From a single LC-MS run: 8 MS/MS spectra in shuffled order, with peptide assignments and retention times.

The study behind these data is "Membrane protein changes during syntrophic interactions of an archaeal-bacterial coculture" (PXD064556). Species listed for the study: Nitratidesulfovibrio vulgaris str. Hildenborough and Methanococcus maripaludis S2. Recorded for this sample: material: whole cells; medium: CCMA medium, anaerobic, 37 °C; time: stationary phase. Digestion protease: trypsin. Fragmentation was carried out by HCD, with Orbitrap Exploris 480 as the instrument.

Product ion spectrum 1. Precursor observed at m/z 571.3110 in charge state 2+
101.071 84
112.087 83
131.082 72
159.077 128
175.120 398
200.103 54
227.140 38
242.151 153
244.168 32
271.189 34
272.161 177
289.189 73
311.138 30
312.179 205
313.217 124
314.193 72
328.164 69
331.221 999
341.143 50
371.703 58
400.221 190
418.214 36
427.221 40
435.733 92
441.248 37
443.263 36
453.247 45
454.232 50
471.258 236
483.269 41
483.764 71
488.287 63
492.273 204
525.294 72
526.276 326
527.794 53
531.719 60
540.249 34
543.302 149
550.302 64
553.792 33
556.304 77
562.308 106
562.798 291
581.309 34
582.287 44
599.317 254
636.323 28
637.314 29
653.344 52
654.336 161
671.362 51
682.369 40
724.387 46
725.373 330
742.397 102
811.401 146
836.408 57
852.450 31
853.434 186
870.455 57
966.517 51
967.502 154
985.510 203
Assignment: SALQAQPDRR
How sure: 0.99
Assignments: 331.221 = y2, 175.120 = y1, 725.373 = y6-NH3, 526.276 = y4-NH3, 562.798 = precursor-NH3²⁺, 599.317 = b6, 471.258 = b5, 492.273 = y8²⁺, 400.221 = b4, 853.434 = y7-NH3, 272.161 = b3, 654.336 = y5-NH3, 967.502 = b9, 242.151 = internal-LQ, 543.302 = y4, 811.401 = b8, 159.077 = b2, 562.308 = precursor-H2O²⁺, 742.397 = y6, 435.733 = y7²⁺, 101.071 = immonium Q, 112.087 = immonium R-NH3, 314.193 = y2-NH3, 525.294 = y4-H2O, 131.082 = a2, 483.764 = y8-NH3²⁺, 328.164 = internal-QAQ, 371.703 = y6²⁺, 870.455 = y7, 200.103 = internal-QA, 527.794 = y9²⁺, 966.517 = y8-NH3, 671.362 = y5, 454.232 = b5-NH3, 724.387 = y6-H2O, 453.247 = b5-H2O, 582.287 = b6-NH3, 483.269 = y8-H2O²⁺, 427.221 = y7-NH3²⁺, 441.248 = internal-LQAQ, 443.263 = a5, 581.309 = b6-H2O, 244.168 = a3, 852.450 = y7-H2O
Recorded at 7.6 min

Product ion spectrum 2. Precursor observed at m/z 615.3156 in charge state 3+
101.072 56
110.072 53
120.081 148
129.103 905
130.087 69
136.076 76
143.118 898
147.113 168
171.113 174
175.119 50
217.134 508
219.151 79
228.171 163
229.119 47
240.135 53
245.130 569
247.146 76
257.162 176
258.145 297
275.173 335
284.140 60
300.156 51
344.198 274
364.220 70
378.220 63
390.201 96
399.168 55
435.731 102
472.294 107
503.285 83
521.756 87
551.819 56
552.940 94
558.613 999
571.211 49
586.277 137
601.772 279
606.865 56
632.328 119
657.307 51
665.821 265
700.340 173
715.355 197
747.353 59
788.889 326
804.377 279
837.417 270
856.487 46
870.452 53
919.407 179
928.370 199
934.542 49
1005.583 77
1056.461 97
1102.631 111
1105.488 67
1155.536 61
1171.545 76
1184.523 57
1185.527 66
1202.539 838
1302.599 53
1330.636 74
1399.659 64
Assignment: GIPFVKPWDGDELDQK
How sure: 0.99
Assignments: 558.613 = y14³⁺, 129.103 = y1-H2O, 143.118 = a2, 1202.539 = y10, 245.130 = internal-PF, 217.134 = internal-PF-CO, 275.173 = y2, 788.889 = y13²⁺, 258.145 = y2-NH3, 601.772 = y10²⁺, 804.377 = y7, 344.198 = internal-PFV, 837.417 = y14²⁺, 665.821 = y11²⁺, 715.355 = y12²⁺, 919.407 = y8, 257.162 = y2-H2O, 171.113 = b2, 147.113 = y1, 228.171 = internal-VK, 120.081 = immonium F, 632.328 = y5, 472.294 = internal-PFVK, 390.201 = y3, 503.285 = y4, 219.151 = internal-FV-CO, 247.146 = internal-FV, 1330.636 = y11, 130.087 = y1-NH3, 1105.488 = y9, 1185.527 = y10-H2O+i, 284.140 = internal-PW, 747.353 = y6, 1184.523 = y10-H2O, 101.072 = immonium Q, 399.168 = internal-PWD, 657.307 = y11-NH3²⁺, 229.119 = internal-LD
Recorded at 31.6 min

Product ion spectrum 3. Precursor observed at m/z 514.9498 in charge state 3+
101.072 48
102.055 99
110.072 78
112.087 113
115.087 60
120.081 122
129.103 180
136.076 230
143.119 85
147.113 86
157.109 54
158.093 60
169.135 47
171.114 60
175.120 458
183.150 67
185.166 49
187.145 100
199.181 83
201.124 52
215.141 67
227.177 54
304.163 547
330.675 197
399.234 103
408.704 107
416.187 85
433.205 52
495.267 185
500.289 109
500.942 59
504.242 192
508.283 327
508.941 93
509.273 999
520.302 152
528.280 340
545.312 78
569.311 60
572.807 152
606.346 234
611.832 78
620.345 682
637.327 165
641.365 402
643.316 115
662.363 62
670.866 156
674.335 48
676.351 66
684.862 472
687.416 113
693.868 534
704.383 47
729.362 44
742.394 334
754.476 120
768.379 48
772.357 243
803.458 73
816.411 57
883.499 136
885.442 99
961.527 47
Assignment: RLEELLERAEER
How sure: 0.99
Assignments: 509.273 = precursor-NH3³⁺, 620.345 = b10²⁺, 304.163 = y2, 693.868 = y11²⁺, 684.862 = b11²⁺, 175.120 = y1, 641.365 = b5, 528.280 = b4, 508.283 = y8²⁺, 772.357 = y6-NH3, 330.675 = y5²⁺, 504.242 = y4, 637.327 = y10²⁺, 520.302 = b8²⁺, 572.807 = y9²⁺, 883.499 = b7, 643.316 = y5-NH3, 112.087 = immonium R-NH3, 399.234 = b3, 102.055 = immonium E, 885.442 = y7-NH3, 508.941 = precursor-H2O³⁺, 199.181 = internal-LL-CO, 611.832 = b10-NH3²⁺, 676.351 = b11-NH3²⁺, 158.093 = y1-NH3, 227.177 = internal-LL, 157.109 = y1-H2O, 433.205 = y3
Recorded at 24.4 min

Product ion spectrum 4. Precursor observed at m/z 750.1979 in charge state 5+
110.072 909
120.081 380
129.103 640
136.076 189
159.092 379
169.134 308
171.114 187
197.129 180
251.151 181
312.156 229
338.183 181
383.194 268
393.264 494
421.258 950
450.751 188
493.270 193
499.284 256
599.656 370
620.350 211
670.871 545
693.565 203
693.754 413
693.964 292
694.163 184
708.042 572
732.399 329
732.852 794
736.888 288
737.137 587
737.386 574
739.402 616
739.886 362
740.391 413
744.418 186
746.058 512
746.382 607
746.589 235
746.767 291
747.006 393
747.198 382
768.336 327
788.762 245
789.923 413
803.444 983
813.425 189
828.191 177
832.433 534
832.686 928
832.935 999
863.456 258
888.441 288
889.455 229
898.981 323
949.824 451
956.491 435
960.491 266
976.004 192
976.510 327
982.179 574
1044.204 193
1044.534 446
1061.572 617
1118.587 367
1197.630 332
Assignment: AVLHPVDAPPAEWKNPLDAFTHTLEHERLVTSR
How sure: 0.99
Assignments: 803.444 = b8, 421.258 = b4, 110.072 = immonium H, 1061.572 = y18²⁺, 739.402 = y12²⁺, 982.179 = y25³⁺, 708.042 = y18³⁺, 670.871 = y11²⁺, 746.058 = y19³⁺, 393.264 = a4, 949.824 = y24³⁺, 1044.534 = y27³⁺+i, 956.491 = y16²⁺, 789.923 = y13²⁺, 120.081 = immonium F, 159.092 = immonium W, 599.656 = y15³⁺, 1118.587 = y19²⁺, 1197.630 = b12, 732.399 = b7, 976.510 = b18²⁺+i, 898.981 = y15²⁺, 169.134 = internal-PV-CO, 383.194 = internal-PVDA, 863.456 = y14²⁺, 499.284 = b10²⁺, 788.762 = y20³⁺, 746.589 = precursor-H2O⁵⁺, 312.156 = internal-PVD, 620.350 = y10²⁺, 1044.204 = y27³⁺, 493.270 = y12³⁺, 976.004 = b18²⁺, 813.425 = b15²⁺, 450.751 = b9²⁺, 171.114 = b2, 251.151 = internal-LH, 197.129 = internal-PV
Recorded at 35.9 min

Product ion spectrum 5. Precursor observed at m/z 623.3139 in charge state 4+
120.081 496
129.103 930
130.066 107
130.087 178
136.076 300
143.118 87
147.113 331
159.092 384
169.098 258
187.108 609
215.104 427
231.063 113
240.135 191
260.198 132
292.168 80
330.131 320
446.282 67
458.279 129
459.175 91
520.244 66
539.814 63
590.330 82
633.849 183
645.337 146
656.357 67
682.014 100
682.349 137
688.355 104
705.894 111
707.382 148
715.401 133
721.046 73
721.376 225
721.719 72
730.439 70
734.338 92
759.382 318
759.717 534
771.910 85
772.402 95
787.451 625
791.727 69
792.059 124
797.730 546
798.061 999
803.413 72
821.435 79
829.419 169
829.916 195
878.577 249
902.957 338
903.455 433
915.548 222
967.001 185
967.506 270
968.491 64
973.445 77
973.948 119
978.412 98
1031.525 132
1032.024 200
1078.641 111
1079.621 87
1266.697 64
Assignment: VDDVEKFDEFSTYKGGLNWIK
How sure: 0.99
Assignments: 798.061 = y20³⁺+i, 129.103 = y1-H2O, 787.451 = y7, 187.108 = a2, 797.730 = y20³⁺, 759.717 = y19³⁺+i, 120.081 = immonium F, 903.455 = y15²⁺+i, 215.104 = b2, 159.092 = immonium W, 902.957 = y15²⁺, 147.113 = y1, 330.131 = b3, 759.382 = y19³⁺, 136.076 = immonium Y, 967.506 = y16²⁺+i, 915.548 = y8, 1032.024 = y17²⁺+i, 829.916 = y14²⁺+i, 967.001 = y16²⁺, 633.849 = y11²⁺, 130.087 = y1-NH3, 829.419 = y14²⁺, 707.382 = y12²⁺, 1031.525 = y17²⁺, 260.198 = y2, 458.279 = y8²⁺, 231.063 = internal-DD, 459.175 = internal-DDVE, 771.910 = y13²⁺, 590.330 = y10²⁺, 292.168 = internal-YK, 721.046 = y18³⁺, 730.439 = y6, 446.282 = y3, 520.244 = internal-EKFD, 1266.697 = y11, 539.814 = y9²⁺
Recorded at 34.5 min

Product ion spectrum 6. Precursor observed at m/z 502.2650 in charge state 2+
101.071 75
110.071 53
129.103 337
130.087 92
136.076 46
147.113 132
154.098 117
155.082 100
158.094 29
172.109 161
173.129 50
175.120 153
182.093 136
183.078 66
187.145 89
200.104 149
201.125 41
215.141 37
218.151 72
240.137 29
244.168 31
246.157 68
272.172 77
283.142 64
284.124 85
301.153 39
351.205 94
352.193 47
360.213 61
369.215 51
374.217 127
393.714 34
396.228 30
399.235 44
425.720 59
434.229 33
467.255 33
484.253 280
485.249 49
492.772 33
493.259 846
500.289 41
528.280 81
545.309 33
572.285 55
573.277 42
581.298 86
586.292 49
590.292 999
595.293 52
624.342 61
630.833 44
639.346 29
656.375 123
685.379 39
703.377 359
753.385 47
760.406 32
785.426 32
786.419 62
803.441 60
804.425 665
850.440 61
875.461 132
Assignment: QATLSEQAR
How sure: 0.99
Assignments: 590.292 = y5, 493.259 = precursor-H2O²⁺, 804.425 = y7, 703.377 = y6, 172.109 = a2, 175.120 = y1, 200.104 = b2, 182.093 = b2-H2O, 875.461 = y8, 374.217 = y3, 187.145 = internal-TL-CO, 284.124 = b3-NH3, 101.071 = a1, 246.157 = y2, 183.078 = b2-NH3, 283.142 = b3-H2O, 786.419 = y7-H2O, 572.285 = y5-H2O, 173.129 = internal-LS-CO, 485.249 = y4-H2O, 352.193 = y6²⁺, 201.125 = internal-LS, 301.153 = b3, 215.141 = internal-TL, 393.714 = y7-H2O²⁺, 396.228 = b4-H2O, 158.094 = y1-NH3
Recorded at 9.2 min

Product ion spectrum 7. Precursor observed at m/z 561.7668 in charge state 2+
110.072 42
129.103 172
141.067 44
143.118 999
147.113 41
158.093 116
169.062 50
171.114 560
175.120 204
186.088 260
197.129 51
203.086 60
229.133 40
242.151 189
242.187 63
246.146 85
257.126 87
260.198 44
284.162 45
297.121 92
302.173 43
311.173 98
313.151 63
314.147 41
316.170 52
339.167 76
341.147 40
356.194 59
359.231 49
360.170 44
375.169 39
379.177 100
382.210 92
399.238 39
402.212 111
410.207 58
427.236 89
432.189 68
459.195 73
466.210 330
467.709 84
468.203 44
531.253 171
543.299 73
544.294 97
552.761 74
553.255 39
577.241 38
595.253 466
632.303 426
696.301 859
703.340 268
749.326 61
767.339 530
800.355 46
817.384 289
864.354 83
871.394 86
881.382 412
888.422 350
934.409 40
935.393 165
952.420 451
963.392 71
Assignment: GIANATESGM(+15.99)R
How sure: 0.99
Assignments: 143.118 = a2, 696.301 = y6, 171.114 = b2, 767.339 = y7, 595.253 = y5, 952.420 = y9, 632.303 = y6-CH4SO, 881.382 = y8, 888.422 = y9-CH4SO, 466.210 = y4, 817.384 = y8-CH4SO, 703.340 = y7-CH4SO, 186.088 = internal-AN, 175.120 = y1, 242.151 = b3, 531.253 = y5-CH4SO, 935.393 = y9-NH3, 158.093 = y1-NH3, 402.212 = y4-CH4SO, 379.177 = y3, 427.236 = b5, 257.126 = internal-ANA, 467.709 = y9-H2O²⁺, 864.354 = y8-NH3, 339.167 = b4-NH3, 552.761 = precursor-H2O²⁺, 432.189 = y8-H2O²⁺, 749.326 = y7-H2O, 356.194 = b4, 410.207 = b5-NH3, 468.203 = y9-NH3²⁺, 934.409 = y9-H2O, 553.255 = precursor-NH3²⁺, 375.169 = y7-H2O²⁺, 399.238 = a5, 577.241 = y5-H2O
Recorded at 9.2 min

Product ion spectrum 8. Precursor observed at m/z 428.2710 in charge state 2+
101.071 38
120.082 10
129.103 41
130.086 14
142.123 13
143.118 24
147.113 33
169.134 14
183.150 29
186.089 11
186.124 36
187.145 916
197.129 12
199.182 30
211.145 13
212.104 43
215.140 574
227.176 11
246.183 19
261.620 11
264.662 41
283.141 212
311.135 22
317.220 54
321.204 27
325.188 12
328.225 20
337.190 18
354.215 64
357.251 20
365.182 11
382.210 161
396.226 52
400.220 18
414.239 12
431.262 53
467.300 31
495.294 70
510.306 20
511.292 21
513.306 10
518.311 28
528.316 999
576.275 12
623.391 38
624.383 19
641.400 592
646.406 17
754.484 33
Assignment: TLIPNAVK
How sure: 0.99
Assignments: 528.316 = y5, 187.145 = a2, 641.400 = y6, 215.140 = b2, 283.141 = internal-PNA, 382.210 = internal-PNAV, 317.220 = y3, 431.262 = y4, 396.226 = internal-IPNA, 212.104 = internal-PN, 264.662 = y5²⁺, 129.103 = y1-H2O, 147.113 = y1, 754.484 = y7, 199.182 = internal-LI-CO, 183.150 = internal-IP-CO, 321.204 = y6²⁺, 511.292 = y5-NH3, 328.225 = b3, 246.183 = y2, 130.086 = y1-NH3, 211.145 = internal-IP, 414.239 = y4-NH3, 197.129 = b2-H2O, 325.188 = internal-IPN, 186.089 = internal-NA, 227.176 = internal-LI
Recorded at 19.0 min